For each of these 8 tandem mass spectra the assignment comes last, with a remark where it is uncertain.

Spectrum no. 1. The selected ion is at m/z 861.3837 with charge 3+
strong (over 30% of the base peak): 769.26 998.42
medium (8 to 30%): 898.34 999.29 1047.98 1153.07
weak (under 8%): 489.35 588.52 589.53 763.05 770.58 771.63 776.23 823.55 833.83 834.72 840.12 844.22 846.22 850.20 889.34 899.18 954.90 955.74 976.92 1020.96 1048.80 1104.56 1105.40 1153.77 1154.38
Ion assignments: y16++ (998.42); y14++ (898.34); y15++ (954.90); y12++ (776.23); y13++ (833.83); b5 (588.52); b5 isotope (589.53)
Candidates:
1) DYPIVSIEDPFDQDDWEHYAK (fairly confident, 90%)
Explained intensity: 24%
Observed mass: 2581.129 Da

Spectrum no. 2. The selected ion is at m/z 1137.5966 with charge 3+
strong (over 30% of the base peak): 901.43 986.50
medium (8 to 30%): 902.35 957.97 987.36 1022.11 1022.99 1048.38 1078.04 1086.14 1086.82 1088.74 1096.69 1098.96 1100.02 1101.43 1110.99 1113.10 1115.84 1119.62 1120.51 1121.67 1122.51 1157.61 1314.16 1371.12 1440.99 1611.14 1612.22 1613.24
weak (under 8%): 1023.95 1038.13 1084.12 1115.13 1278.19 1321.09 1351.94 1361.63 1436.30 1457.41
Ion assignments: y17++ (901.43); y19++ (986.50); b17 (1611.14); b17 isotope (1612.22); y26++ (1314.16); y18++ or y28+++ (957.97); b11 (1098.96); y10 (1110.99); y23++ (1157.61); y31+++ (1048.38); b11 isotope (1100.02); b15 (1440.99); y27-H2O++ (1361.63); y12-NH3 (1321.09); b14-H2O (1351.94)
Candidates:
1) DPGASLMLAELAAEAGLPPGVLNIVHGTNDVVNR (fairly confident, 90%)
Explained intensity: 50%
Observed mass: 3409.768 Da

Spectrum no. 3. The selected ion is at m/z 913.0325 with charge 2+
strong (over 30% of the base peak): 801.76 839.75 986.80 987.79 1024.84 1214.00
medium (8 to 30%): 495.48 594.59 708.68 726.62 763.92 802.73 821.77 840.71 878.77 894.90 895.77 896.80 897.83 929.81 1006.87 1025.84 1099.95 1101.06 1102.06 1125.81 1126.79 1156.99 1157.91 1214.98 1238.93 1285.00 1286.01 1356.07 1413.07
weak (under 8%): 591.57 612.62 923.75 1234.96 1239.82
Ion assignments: y9 (986.80); y12 (1214.00); y7 (801.76); b12 (1024.84); b10 (839.75); y9 isotope (987.79); y11 (1156.99); y13 (1285.00); b10-H2O (821.77); y12 isotope (1214.98); y8 (929.81); b11 (896.80); y15 (1413.07); y10 (1099.95); y16++ (763.92); y7 isotope (802.73); b12 isotope (1025.84); b10 isotope (840.71); y10 isotope (1101.06); y11 isotope (1157.91); b9 (726.62); b12-H2O (1006.87); b7-H2O (594.59); b11-H2O (878.77); y13 isotope (1286.01); y14 (1356.07); b9-H2O (708.68); b11 isotope (897.83); y5 (591.57); b14 (1234.96); b7 (612.62)
Candidates:
1) VTVLGAAGGIGQPLSMLLK (confident, 99%)
Explained intensity: 89%
Observed mass: 1824.050 Da

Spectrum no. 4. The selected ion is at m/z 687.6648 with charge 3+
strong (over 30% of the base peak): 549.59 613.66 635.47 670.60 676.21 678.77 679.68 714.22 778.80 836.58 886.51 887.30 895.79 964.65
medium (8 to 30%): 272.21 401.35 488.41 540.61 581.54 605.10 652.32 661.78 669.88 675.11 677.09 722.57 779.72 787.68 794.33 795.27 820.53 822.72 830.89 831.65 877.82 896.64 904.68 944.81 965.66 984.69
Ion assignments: b16++ (895.79); b12++ (670.60); b11++ (613.66); b13++ (714.22); y8 (964.65); b10++ (549.59); y5 (635.47); y7 (836.58); b16-H2O++ (886.51); b14++ (787.68); y4 (488.41); y2 (272.21); b15++ (830.89); y8 isotope (965.66); b10-H2O++ (540.61); b9 (984.69); y6 (722.57); y3 (401.35)
Candidates:
1) HTPGTFTNQLQNSFSEPR (fairly confident, 90%)
Explained intensity: 47%
Species: Selaginella moellendorffii
Observed mass: 2059.973 Da

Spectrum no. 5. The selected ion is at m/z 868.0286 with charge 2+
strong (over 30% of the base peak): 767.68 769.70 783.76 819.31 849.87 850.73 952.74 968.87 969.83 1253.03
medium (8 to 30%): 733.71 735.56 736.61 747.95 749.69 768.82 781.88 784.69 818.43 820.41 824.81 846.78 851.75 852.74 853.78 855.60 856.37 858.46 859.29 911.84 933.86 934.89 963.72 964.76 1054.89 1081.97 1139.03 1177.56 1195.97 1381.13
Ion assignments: y9 (968.87); y7 (783.76); b10 (767.68); b12 (952.74); y13 (1253.03); y9 isotope (969.83); b10 isotope (768.82); y16++ (747.95); precursor-H2O++ (859.29); b11 (824.81); y12 (1195.97); y11 (1139.03); y8 (911.84); y10 (1081.97); y15 (1381.13); b10-H2O (749.69); y7 isotope (784.69)
Candidates:
1) AAVLGAGGGIGQPLSLLLK (confident, 99%)
Explained intensity: 52%
Observed mass: 1734.043 Da

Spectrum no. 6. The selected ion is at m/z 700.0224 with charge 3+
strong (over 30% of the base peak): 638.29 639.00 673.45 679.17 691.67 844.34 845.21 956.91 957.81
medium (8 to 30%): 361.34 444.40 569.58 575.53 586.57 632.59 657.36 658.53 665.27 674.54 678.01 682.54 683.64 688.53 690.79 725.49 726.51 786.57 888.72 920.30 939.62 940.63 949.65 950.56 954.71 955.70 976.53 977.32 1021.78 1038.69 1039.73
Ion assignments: b6 (673.45); b8 (949.65); b4 (444.40); b16++ (920.30); y10++ (575.53); y9 (1021.78); b6 isotope (674.54); b7 (786.57); y6 (632.59); b8 isotope (950.56); b17++ (976.53)
Candidates:
1) TREGNDLYKEM[Oxidation]IESGVIK (fairly confident, 90%)
Explained intensity: 18%
Observed mass: 2097.045 Da

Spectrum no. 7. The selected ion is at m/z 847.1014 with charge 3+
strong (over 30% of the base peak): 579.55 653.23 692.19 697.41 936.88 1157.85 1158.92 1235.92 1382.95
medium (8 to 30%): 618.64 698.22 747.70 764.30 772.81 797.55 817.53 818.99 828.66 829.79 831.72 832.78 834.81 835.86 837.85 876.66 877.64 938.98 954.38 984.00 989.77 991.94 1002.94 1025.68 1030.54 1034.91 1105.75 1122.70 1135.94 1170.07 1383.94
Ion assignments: y11 (1157.85); y11++ (579.55); y12++ (653.23); y11 isotope (1158.92); b12 (1382.95); b12++ (692.19); b11 (1235.92); b11++ (618.64); y8 (876.66); b10 (1122.70); b15++ (832.78); y9 (989.77); b12 isotope (1383.94); y19++ (1002.94); b10-NH3 (1105.75); y8 isotope (877.64)
Candidates:
1) LYQMQSNGSLLFPAINVNDSVTK (fairly confident, 90%)
Explained intensity: 49%
Species: Selaginella moellendorffii
Observed mass: 2538.282 Da

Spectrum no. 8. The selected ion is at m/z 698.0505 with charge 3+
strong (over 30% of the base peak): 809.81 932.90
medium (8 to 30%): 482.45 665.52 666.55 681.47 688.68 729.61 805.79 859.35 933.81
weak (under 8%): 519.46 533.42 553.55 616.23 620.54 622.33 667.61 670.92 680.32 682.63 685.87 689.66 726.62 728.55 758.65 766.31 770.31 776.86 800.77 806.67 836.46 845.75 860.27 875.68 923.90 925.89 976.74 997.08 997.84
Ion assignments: b15++ (805.79); y4 (482.45); y6 (681.47); y5 (553.55); y6 isotope (682.63); b7 (726.62)
Candidates:
1) LESPGLELTDIELQAPIPR with an M+1 precursor (leaning, 75%)
Observed mass: 2091.130 Da (M+1 peak)

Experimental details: Sample organism: Selaginella moellendorffii. The proteins underwent trypsin digestion. Acquisition instrument: Orbitrap Fusion Lumos. Fragments were measured at unit resolution, so match them within 0.5 m/z.